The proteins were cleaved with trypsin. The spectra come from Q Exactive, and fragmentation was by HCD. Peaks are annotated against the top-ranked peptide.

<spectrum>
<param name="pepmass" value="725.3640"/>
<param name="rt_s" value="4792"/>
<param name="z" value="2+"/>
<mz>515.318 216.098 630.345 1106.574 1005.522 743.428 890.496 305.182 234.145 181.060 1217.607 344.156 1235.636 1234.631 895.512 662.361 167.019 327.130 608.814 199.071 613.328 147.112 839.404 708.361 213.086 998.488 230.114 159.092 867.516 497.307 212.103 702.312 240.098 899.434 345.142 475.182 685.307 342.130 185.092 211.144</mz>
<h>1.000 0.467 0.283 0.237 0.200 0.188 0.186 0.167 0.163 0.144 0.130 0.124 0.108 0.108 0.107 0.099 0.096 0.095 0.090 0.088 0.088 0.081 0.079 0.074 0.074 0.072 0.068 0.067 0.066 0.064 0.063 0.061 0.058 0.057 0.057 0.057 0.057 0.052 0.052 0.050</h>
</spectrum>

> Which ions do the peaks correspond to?
y5 (515.318) | b2 (216.098) | y6 (630.345) | y10 (1106.574) | y9 (1005.522) | y7 (743.428) | y8 (890.496) | y3 (305.182) | y2 (234.145) | y11-NH3 (1217.607) | b3 (344.156) | y11 13C (1235.636) | y11 (1234.631) | b3-NH3 (327.130) | y11-H2O^2 (608.814) | b2-NH3 (199.071) | y1 (147.112) | int. DP (213.086) | int. QT (230.114) | y5-H2O (497.307) | int. QT-H2O (212.103) | int. QTD (345.142) | int. DP-CO (185.092) | int. PL (211.144)

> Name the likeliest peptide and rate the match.
SQQTDFIDPLASK
How sure: 99%
Other possibilities: none close

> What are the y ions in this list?
y1, y2, y3, y5, y6, y7, y8, y9, y10 and y11.

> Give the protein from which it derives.
Elongation factor for RNA polymerase II (Ell, D4A753), residues 316 to 328.

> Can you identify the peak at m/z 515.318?
The peak at m/z 515.318 is the ion y5, which here means the last 5 residues (PLASK), charge 1+.